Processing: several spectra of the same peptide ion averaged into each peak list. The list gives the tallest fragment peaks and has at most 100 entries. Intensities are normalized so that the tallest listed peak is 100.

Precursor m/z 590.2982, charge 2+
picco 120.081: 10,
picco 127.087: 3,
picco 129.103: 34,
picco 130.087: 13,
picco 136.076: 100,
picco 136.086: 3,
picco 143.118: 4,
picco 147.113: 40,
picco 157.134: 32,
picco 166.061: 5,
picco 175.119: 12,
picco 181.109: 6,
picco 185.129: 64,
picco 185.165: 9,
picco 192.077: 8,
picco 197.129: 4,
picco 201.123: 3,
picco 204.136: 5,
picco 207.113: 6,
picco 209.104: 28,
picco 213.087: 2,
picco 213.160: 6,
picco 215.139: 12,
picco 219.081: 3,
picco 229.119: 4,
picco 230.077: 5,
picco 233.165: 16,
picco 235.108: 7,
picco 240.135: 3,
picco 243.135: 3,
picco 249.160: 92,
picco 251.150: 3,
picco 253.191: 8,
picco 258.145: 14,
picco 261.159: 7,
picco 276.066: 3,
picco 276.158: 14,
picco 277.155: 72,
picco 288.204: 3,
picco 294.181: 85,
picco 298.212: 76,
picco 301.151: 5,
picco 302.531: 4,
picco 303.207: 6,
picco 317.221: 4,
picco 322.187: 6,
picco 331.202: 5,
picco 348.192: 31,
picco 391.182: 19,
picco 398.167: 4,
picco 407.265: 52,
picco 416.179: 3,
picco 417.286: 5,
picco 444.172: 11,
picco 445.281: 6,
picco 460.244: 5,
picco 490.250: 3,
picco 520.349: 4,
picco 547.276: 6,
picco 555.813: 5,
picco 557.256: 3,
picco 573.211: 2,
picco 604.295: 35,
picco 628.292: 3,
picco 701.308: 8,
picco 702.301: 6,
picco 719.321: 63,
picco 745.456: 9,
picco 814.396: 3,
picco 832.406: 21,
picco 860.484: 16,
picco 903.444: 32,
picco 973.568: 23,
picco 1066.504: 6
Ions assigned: 129.103 [y(1)-H2O], 130.087 [y(1)-NH3], 136.076 [immonium Y], 147.113 [y(1)], 157.134 [int(AI-CO)], 185.129 [int(AI)], 201.123 [int(IN[+0.9840]-CO)], 207.113 [int(YA-CO)], 229.119 [int(IN[+0.9840])], 230.077 [int(N[+0.9840]GG)], 235.108 [int(YA)], 249.160 [a(2)], 258.145 [y(2)-H2O], 276.158 [y(2)], 277.155 [b(2)], 348.192 [b(3)], 391.182 [y(3)], 490.250 [y(4)], 547.276 [y(5)], 604.295 [y(6)], 701.308 [y(7)-H2O], 702.301 [y(7)-NH3], 719.321 [y(7)], 814.396 [y(8)-H2O], 832.406 [y(8)], 903.444 [y(9)], 1066.504 [y(10)]
Putative peptide: LYAIN[+0.9840]GGVDEK
Match confidence: 99%
Chemical formula: C52H82N12O19
Calculated mass: 1178.5819 Da
Share of listed intensity explained: 59%
Residues the ladder does not order: none

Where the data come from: The specimen is from Escherichia coli. Fragmented using HCD.